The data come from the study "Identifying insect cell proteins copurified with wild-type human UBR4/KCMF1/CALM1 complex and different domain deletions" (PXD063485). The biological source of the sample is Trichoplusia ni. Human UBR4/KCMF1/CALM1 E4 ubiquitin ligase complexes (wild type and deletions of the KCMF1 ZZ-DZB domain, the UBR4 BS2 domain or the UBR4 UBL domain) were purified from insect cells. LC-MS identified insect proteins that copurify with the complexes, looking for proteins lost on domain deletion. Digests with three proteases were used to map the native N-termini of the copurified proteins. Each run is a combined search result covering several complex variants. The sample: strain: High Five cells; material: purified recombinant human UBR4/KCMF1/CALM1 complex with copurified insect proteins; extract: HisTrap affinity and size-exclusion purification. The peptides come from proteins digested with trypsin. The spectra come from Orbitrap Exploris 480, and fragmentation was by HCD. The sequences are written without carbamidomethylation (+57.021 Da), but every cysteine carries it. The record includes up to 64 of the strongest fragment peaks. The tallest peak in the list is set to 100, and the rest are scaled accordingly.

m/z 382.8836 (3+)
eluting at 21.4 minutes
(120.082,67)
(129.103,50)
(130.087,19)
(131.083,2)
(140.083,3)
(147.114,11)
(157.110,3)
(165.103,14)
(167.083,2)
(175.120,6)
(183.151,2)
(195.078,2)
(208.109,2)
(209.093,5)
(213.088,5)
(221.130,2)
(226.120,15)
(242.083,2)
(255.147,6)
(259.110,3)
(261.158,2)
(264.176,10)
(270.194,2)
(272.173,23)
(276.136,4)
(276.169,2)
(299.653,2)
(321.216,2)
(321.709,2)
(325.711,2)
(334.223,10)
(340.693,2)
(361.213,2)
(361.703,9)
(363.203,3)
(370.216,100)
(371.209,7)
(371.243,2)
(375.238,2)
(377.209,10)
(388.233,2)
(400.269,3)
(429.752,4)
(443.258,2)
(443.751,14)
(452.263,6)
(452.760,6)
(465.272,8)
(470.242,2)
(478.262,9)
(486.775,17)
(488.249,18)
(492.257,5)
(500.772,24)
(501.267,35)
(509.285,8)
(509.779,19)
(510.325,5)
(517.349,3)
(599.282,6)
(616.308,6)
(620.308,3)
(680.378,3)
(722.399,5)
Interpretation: RLTRPDFNK
Estimated probability: 99%
PTMs: none | Formula: C50H83N17O14 | Precursor mass error: -1.4 ppm | Backbone bonds with an ion: 6 of 8 | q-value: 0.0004 | Observed mass: 1145.629 Da
Peak assignments: 120.082 [imm. F]; 129.103 [y_1-H2O]; 130.087 [y_1-NH3]; 131.083 [y_2++]; 147.114 [y_1]; 213.088 [int(PD)]; 261.158 [y_2]; 264.176 [b_4++]; 270.194 [b_2]; 361.213 [b_6-H2O++]; 361.703 [b_6-NH3++]; 370.216 [b_6++]; 371.243 [b_3]; 377.209 [precursor-NH3+++]; 443.751 [b_7++]; 470.242 [int(TRPD)]; 486.775 [y_8-H2O++]; 492.257 [b_8-NH3++]; 500.772 [b_8++]; 620.308 [y_5]; 722.399 [b_6-NH3]